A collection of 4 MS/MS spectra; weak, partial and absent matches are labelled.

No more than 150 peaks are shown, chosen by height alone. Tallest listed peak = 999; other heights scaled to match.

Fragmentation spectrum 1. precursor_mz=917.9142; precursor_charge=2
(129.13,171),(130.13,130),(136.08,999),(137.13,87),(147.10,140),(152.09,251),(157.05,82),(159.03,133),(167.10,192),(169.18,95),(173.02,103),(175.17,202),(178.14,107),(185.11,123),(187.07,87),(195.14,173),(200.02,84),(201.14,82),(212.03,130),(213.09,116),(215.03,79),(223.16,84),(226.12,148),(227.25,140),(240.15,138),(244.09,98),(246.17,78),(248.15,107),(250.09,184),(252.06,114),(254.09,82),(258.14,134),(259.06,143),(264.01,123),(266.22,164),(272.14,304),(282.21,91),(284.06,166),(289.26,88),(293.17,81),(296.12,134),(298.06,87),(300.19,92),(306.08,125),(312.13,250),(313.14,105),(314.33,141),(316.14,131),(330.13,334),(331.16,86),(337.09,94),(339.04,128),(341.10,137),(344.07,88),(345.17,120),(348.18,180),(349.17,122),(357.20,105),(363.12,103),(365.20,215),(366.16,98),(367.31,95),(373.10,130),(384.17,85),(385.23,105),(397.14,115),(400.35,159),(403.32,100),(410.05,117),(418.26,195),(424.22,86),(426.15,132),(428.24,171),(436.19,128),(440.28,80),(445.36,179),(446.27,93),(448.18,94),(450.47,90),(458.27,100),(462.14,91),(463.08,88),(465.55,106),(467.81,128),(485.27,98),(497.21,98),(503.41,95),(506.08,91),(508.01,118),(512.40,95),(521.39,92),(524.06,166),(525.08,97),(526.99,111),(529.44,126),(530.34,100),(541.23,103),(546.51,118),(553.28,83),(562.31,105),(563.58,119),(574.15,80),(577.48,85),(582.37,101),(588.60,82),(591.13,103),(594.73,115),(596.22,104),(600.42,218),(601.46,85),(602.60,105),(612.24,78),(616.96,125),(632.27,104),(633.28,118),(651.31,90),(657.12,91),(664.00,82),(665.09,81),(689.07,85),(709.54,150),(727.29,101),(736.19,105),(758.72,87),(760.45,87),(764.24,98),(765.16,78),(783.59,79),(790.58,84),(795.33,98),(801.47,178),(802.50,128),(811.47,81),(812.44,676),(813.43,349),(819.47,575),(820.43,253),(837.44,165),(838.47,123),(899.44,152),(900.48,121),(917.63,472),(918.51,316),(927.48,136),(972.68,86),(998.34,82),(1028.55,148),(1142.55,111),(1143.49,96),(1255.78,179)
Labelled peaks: {"175.17": "y1", "272.14": "y2", "400.35": "y3", "529.44": "y4", "600.42": "y5", "812.44": "y7", "927.48": "y8", "1028.55": "y9", "1142.55": "y10", "582.37": "y5-H2O", "296.12": "b3-H3PO4", "562.31": "b5-H2O", "601.46": "y5 isotope", "813.43": "y7 isotope", "1143.49": "y10 isotope"}
Sequences that fit:
* ES[+79.9663]PSVLNTDPDAEKPR, 65%
* ESPS[+79.9663]VLNTDPDAEKPR, 25%
Positional isomers that this scan does not fully resolve.
Protein match: Potassium/sodium hyperpolarization-activated cyclic nucleotide-gated channel 1 (Hcn1, O88704)

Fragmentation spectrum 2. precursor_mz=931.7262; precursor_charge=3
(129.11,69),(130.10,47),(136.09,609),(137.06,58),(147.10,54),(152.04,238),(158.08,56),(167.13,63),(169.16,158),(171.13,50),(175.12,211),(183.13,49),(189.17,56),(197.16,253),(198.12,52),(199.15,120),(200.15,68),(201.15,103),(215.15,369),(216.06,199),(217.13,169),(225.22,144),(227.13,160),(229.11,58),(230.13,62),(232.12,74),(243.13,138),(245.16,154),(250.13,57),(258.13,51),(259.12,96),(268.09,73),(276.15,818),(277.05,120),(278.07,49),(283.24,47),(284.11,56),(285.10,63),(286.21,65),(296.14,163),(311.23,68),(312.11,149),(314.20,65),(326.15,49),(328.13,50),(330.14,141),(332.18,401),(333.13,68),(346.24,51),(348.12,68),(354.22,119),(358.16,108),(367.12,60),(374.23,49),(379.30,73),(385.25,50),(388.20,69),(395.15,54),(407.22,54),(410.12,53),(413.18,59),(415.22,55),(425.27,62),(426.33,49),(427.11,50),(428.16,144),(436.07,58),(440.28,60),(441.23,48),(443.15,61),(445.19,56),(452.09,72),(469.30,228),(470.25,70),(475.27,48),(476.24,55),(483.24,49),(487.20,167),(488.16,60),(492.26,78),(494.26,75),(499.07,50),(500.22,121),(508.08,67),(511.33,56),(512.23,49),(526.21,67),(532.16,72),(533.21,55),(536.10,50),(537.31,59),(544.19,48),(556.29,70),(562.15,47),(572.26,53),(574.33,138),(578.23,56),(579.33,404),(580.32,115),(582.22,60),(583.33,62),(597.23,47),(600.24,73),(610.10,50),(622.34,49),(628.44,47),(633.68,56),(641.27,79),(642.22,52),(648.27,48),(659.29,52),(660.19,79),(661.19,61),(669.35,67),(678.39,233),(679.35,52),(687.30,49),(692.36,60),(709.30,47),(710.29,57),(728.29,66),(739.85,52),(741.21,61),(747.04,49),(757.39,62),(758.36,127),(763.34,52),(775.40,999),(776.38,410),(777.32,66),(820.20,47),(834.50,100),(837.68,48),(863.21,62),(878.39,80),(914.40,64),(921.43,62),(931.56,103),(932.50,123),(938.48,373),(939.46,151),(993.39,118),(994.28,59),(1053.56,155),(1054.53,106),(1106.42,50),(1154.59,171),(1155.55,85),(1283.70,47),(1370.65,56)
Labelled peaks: none
Sequences that fit: no confident match

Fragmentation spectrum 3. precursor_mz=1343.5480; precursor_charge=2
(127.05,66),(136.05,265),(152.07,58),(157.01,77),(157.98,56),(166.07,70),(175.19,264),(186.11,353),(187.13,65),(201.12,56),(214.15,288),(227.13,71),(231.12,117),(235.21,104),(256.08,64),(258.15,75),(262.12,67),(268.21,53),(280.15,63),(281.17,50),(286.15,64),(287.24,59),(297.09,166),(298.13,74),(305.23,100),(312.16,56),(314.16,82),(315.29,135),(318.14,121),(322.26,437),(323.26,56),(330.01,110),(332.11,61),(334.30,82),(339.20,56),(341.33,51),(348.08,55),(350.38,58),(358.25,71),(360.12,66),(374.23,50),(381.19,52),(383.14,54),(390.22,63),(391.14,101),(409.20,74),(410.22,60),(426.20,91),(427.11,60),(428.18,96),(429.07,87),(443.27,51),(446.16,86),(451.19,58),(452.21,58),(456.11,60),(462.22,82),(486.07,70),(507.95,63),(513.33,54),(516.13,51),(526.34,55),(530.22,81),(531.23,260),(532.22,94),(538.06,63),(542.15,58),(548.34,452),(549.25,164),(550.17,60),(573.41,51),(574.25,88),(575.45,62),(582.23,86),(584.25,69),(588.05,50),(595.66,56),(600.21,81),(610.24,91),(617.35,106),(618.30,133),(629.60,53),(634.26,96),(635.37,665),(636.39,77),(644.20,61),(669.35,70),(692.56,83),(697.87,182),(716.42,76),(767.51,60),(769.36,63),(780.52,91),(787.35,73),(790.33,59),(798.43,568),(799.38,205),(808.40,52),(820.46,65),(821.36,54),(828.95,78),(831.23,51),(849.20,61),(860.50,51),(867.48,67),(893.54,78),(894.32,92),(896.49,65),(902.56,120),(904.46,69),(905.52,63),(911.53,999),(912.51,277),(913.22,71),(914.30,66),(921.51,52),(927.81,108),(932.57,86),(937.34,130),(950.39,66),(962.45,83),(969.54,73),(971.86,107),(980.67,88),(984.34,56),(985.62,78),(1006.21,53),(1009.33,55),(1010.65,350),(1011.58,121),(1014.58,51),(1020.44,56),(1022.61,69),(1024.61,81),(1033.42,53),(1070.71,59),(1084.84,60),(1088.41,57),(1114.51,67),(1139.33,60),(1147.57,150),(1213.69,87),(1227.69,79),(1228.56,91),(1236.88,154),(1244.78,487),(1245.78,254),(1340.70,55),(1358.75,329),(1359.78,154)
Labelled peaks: {"175.19": "y1", "322.26": "y2", "451.19": "y3", "548.34": "y4", "635.37": "y5", "798.43": "y6", "911.53": "y7", "1010.65": "y8", "1147.57": "y9", "1244.78": "y10", "1358.75": "y11", "214.15": "b2", "315.29": "b3", "531.23": "b5", "305.23": "y2-NH3", "617.35": "y5-H2O", "618.30": "y5-NH3", "780.52": "y6-H2O", "893.54": "y7-H2O", "1227.69": "y10-NH3", "1340.70": "y11-H2O", "902.56": "y16-H3PO4^2+", "426.20": "b4-H2O", "513.33": "b5-H2O", "600.21": "b6-H3PO4", "1139.33": "b10-NH3", "186.11": "a2", "904.46": "a8", "136.05": "imm(Y)", "532.22": "b5 isotope", "549.25": "y4 isotope", "636.39": "y5 isotope", "799.38": "y6 isotope", "912.51": "y7 isotope", "1011.58": "y8 isotope", "1245.78": "y10 isotope", "1359.78": "y11 isotope"}
Sequences that fit:
* NVTESS[+79.9663]SFS[+79.9663]GGDNPHVLYSPEFR, 50%
* NVTES[+79.9663]SSFS[+79.9663]GGDNPHVLYSPEFR, 15%
* NVTESS[+79.9663]S[+79.9663]FSGGDNPHVLYSPEFR, 15%
* NVTESSS[+79.9663]FS[+79.9663]GGDNPHVLYSPEFR, 15%
Positional isomers that this scan does not fully resolve.
Protein match: Myelin-associated glycoprotein (Mag, P20917)

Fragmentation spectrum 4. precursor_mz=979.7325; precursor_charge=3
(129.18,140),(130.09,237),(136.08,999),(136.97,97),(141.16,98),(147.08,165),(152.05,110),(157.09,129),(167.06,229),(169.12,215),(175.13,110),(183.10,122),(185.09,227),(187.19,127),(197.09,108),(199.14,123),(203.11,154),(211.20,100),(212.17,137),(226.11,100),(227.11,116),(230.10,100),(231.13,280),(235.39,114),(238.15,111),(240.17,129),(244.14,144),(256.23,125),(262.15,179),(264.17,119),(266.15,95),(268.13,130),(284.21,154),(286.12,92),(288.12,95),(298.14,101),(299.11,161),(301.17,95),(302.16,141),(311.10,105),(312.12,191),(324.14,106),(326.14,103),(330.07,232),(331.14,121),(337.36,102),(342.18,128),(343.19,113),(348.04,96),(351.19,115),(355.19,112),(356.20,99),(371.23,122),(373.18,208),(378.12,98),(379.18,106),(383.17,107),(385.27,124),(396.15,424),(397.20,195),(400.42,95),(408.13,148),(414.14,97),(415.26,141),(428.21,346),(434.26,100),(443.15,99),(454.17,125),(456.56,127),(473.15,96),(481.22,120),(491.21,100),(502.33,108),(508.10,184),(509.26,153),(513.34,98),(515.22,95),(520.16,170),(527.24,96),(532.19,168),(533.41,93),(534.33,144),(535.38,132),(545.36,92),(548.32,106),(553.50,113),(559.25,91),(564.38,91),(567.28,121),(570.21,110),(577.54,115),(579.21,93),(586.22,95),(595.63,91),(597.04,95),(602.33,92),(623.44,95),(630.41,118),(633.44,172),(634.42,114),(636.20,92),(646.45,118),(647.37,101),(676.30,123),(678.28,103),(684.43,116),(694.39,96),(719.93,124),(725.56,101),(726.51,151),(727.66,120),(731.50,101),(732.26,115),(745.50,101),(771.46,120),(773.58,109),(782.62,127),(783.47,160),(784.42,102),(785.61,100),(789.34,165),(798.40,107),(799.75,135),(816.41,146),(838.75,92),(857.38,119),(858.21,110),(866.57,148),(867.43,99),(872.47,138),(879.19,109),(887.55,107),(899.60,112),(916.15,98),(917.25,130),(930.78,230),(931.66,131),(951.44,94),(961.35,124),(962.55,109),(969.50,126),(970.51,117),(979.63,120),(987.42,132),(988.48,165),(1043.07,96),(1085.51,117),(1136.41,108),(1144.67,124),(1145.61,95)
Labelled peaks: none
Sequences that fit: no confident match

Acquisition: Species sampled: Mus musculus. These spectra were measured on Orbitrap Fusion Lumos. MS2 resolution: low (0.5 m/z tolerance).